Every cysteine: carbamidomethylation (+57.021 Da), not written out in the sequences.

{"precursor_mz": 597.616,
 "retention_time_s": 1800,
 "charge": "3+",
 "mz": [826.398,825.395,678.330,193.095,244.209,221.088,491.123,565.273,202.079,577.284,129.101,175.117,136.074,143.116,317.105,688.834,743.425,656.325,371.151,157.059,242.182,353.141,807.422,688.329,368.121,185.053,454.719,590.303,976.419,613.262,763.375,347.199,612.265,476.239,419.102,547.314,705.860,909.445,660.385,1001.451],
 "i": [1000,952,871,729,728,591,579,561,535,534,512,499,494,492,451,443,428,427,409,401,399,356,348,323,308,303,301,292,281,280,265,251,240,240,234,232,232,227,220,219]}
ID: SNDVDQTSHM[Oxidation]LTVATR (confidence 90%)
PTMs: oxidation on M10; Molecular formula: C71H119N23O29S; Matched intensity: 22%; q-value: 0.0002; Order not fixed by the main ion series: S1-N2, D5-H9, M10-L11, T12-V13, A14-T15
Marked peaks: b2 (202.079), y1 (175.117), b3 (317.105), y12^2+i (688.834), y12-CH4SO^2 (656.325), y7 (807.422), y12^2 (688.329), b2-NH3 (185.053), y3 (347.199), y5 (547.314)
Apparently also in the isolation window: GYM[Oxidation]FTTTAER [z=2] - b2 (221.088), b3 (368.121), y4 (476.239), y5 (577.284), y6 (678.330), y7 (825.395)

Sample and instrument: Taxonomy: Arabidopsis thaliana. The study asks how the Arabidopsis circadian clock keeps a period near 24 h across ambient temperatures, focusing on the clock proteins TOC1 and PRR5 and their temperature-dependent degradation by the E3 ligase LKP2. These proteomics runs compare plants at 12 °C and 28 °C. Proteins were subjected to digestion with trypsin. Instrument = Orbitrap Exploris 480; fragmentation = HCD.